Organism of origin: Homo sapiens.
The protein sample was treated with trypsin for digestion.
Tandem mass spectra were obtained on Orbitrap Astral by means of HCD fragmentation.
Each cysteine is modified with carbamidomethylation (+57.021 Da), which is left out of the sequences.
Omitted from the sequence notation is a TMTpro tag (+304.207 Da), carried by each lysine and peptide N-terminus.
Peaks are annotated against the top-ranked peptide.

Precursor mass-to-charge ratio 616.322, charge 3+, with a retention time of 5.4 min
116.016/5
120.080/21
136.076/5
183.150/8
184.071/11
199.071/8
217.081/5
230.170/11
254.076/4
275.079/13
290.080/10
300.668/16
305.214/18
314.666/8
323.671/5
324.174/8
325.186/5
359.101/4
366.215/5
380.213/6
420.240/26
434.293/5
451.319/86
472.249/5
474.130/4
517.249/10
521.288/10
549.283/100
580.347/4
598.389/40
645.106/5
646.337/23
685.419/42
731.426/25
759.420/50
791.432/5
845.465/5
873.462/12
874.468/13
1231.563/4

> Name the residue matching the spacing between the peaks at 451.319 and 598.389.
A residue mass of 147.068, that of phenylalanine (F), matches the observed gap of 147.070.

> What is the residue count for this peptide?
Length: 10 residues.

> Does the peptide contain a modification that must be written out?
No, none to report.

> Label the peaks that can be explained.
451.32 (y1), 598.39 (y2), 685.42 (y3), 420.24 (b1), 549.28 (b2), 646.34 (b3), 759.42 (b4), 873.46 (b5), 434.29 (y1-17), 1231.56 (b8-18), 521.29 (a2), 731.43 (a4), 845.47 (a5), 199.07 (int(ES-18)), 217.08 (int(ES)), 275.08 (int(NC)), 290.08 (int(CE)), 325.19 (int(PIN)), 120.08 (imm. F), 305.21 (intact tag), 874.47 (b5 M+1)

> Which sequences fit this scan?
  DEPINCESFK [high, 99%]